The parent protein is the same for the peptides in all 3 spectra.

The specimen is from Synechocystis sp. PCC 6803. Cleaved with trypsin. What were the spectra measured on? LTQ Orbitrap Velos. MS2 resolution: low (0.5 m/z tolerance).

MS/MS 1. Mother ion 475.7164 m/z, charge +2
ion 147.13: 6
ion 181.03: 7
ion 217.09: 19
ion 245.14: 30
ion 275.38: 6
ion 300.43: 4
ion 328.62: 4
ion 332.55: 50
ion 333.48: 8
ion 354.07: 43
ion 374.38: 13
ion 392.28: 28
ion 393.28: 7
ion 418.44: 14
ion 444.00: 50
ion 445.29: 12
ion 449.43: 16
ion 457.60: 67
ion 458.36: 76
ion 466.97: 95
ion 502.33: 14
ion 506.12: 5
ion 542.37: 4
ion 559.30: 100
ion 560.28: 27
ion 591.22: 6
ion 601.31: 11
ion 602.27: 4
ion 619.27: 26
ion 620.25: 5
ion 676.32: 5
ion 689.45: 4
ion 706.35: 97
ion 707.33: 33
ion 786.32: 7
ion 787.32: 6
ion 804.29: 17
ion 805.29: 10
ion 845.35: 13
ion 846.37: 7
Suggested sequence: DEM(+15.99)GGIGQK
Confidence: almost certain, 99%
Interpreted peaks: 147.13 y1+ | 217.09 a2+ | 245.14 b2+ | 275.38 y2+ | 354.07 y7++ | 392.28 b3+ | 393.28 b3+ isotope | 418.44 y8++ | 445.29 y4+ | 466.97 precursor-H2O++ | 502.33 y5+ | 506.12 b5+ | 542.37 y6-NH3+ | 559.30 y6+ | 560.28 y6+ isotope | 591.22 a6+ | 601.31 b6-H2O+ | 619.27 b6+ | 620.25 b6+ isotope | 676.32 b7+ | 689.45 y7-NH3+ | 706.35 y7+ | 707.33 y7+ isotope | 786.32 b8-H2O+ | 804.29 b8+ | 805.29 b8+ isotope

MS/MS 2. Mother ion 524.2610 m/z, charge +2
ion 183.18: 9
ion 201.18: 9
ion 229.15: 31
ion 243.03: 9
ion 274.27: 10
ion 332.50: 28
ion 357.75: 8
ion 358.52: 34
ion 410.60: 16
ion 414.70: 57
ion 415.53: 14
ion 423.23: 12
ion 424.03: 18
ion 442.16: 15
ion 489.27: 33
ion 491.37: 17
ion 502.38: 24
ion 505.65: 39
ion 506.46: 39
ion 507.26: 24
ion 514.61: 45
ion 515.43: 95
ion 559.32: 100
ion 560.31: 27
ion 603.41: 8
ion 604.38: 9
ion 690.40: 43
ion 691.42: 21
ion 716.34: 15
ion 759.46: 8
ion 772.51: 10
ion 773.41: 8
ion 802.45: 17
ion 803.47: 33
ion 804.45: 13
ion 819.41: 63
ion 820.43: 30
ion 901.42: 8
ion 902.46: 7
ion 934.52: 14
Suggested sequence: LDEMGGIGQK
Confidence: almost certain, 99%
Interpreted peaks: 201.18 a2+ | 229.15 b2+ | 410.60 y8++ | 489.27 b4+ | 502.38 y5+ | 515.43 precursor-H2O++ | 559.32 y6+ | 560.31 y6+ isotope | 603.41 b6+ | 690.40 y7+ | 691.42 y7+ isotope | 716.34 b7+ | 773.41 b8+ | 802.45 y8-NH3+ | 819.41 y8+ | 820.43 y8+ isotope | 901.42 b9+ | 934.52 y9+

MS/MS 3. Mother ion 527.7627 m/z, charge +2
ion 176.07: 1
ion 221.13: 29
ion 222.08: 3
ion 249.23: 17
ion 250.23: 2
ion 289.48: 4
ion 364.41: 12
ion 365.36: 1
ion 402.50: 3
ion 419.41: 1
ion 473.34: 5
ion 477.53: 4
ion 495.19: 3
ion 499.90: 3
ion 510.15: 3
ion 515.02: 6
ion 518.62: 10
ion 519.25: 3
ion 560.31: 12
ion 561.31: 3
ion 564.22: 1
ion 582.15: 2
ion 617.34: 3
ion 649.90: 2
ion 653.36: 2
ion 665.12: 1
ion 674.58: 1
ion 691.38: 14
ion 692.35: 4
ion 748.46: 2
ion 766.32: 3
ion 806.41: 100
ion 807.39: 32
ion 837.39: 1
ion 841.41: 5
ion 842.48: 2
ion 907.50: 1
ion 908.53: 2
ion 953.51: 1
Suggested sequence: TFDMSAIAAK
Confidence: almost certain, 99%
Interpreted peaks: 221.13 a2+ | 249.23 b2+ | 364.41 b3+ | 365.36 b3+ isotope | 402.50 y4+ | 473.34 y5+ | 477.53 y9++ | 495.19 b4+ | 518.62 precursor-H2O++ | 560.31 y6+ | 561.31 y6+ isotope | 691.38 y7+ | 692.35 y7+ isotope | 766.32 b7+ | 806.41 y8+ | 807.39 y8+ isotope | 837.39 b8+ | 908.53 b9+

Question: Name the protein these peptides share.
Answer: NAD(P)H-quinone oxidoreductase chain 4-1 (ndhD1, P32421).

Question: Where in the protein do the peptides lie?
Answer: TFDMSAIAAK (193-202), LDEMGGIGQK (360-369), DEMGGIGQK (361-369).

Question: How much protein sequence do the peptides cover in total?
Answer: 4% (20 of 525 residues).